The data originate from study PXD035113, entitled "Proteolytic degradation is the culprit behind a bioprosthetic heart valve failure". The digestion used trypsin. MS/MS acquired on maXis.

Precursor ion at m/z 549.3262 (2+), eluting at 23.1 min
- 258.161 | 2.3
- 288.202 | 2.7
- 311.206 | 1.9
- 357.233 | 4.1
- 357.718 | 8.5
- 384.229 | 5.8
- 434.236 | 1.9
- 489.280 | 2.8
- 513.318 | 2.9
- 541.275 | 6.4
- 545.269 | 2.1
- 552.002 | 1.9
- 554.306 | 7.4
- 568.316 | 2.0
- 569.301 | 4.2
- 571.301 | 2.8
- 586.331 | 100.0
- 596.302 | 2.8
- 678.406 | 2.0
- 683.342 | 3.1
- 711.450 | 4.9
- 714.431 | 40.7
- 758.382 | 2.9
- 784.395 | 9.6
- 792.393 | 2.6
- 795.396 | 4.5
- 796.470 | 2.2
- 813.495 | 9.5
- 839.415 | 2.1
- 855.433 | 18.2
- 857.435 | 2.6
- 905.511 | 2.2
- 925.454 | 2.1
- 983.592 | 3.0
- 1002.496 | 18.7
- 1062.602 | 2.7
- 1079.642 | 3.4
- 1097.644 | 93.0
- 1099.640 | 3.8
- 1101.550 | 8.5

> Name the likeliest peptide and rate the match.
{"GGGLVKPGGSLR": 0.99}

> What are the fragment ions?
y2+	288.202
y7++	357.718
b5+	384.229
y5+	489.280
y6-H2O+	568.316
y6-NH3+	569.301
y6+	586.331
y7+	714.431
y8-NH3+	796.470
y8+	813.495
b11-H2O+	905.511
y10+	983.592
p+	1097.644

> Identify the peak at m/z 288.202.
At m/z 288.202 the ion is y2+, which denotes the last 2 residues (LR), charge 1+.

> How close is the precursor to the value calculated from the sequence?
The error is +2.3 ppm, given a calculated m/z of 549.3249.

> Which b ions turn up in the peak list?
b5.

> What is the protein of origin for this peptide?
Immunoglobulin heavy variable 3-11 (IGHV3-11, P01762), residues 27 to 38; it is shared, with other genes numbering 2.